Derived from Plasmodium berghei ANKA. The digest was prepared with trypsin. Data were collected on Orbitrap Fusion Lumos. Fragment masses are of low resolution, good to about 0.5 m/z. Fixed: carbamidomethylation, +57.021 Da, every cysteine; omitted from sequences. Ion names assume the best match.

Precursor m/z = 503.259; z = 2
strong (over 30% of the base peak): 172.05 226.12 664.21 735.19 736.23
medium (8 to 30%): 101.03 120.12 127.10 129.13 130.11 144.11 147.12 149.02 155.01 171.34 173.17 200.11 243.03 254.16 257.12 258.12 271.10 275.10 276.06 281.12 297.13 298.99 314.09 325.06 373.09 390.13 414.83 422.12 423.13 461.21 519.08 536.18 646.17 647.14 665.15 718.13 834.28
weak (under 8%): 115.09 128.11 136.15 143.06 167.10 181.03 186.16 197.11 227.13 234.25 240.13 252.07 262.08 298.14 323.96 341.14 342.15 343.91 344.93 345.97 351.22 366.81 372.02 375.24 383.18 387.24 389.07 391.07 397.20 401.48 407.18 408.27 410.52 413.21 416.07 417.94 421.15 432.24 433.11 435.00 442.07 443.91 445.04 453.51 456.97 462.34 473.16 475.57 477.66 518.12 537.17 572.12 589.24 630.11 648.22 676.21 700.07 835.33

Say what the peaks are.
147.12 y1 +K | 275.10 y2 +Q | 422.12 y3 +F | 536.18 y4 +N | 664.21 y5 +Q | 735.19 y6 +A | 834.28 y7 +V | 172.05 b2 +GN | 271.10 b3 +V | 342.15 b4 +A | 257.12 y2-H2O | 258.12 y2-NH3 | 155.01 b2-NH3 | 254.16 b3-NH3 | 325.06 b4-NH3 | 144.11 a2 | 243.03 a3 | 120.12 imm(F) | 537.17 y4+i | 665.15 y5+i | 736.23 y6+i | 835.33 y7+i

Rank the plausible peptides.
#1 GNVAQNFQK, confident

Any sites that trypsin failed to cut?
No, none.